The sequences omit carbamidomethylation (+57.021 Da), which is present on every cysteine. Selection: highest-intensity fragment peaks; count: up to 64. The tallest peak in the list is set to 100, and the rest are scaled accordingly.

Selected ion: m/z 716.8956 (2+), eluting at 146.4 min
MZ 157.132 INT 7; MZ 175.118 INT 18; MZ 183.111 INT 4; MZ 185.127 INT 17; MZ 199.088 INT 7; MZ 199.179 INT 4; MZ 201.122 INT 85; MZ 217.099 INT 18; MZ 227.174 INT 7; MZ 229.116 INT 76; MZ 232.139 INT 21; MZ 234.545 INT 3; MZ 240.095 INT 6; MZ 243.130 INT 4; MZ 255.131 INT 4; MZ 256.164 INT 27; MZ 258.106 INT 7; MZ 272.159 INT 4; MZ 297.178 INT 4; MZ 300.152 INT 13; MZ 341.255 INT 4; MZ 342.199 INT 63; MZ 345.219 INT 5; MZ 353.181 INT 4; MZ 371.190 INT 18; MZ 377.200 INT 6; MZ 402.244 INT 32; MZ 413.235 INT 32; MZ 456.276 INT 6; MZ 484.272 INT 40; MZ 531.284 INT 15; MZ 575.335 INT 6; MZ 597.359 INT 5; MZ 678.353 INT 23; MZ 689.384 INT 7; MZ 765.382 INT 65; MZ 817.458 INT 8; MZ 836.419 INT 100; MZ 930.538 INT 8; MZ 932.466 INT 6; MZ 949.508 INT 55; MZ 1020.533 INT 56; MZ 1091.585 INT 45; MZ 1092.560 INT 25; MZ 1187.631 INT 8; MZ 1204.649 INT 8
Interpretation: DILAALASFEGIGR
Match probability: 99%
Calculated monoisotopic mass: 1431.7722 Da
Backbone bonds with an ion: 12 of 13
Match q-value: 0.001
Precursor neutral mass: 1431.777 Da
Annotation: int LA-CO 157.132; y1 175.118; int LA 185.127; int IL-CO 199.179; a2 201.122; int IL 227.174; b2 229.116; y2 232.139; int LAA 256.164; int LAS 272.159; int EGI 300.152; b3 342.199; y3 345.219; y4 402.244; b4 413.235; a5 456.276; b5 484.272; y5 531.284; b6 597.359; y6 678.353; y7 765.382; y8 836.419; y9-NH3 932.466; y9 949.508; y10 1020.533; y11 1091.585; y12-NH3 1187.631; y12 1204.649

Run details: Digest: trypsin. The instrument in this experiment was Q Exactive.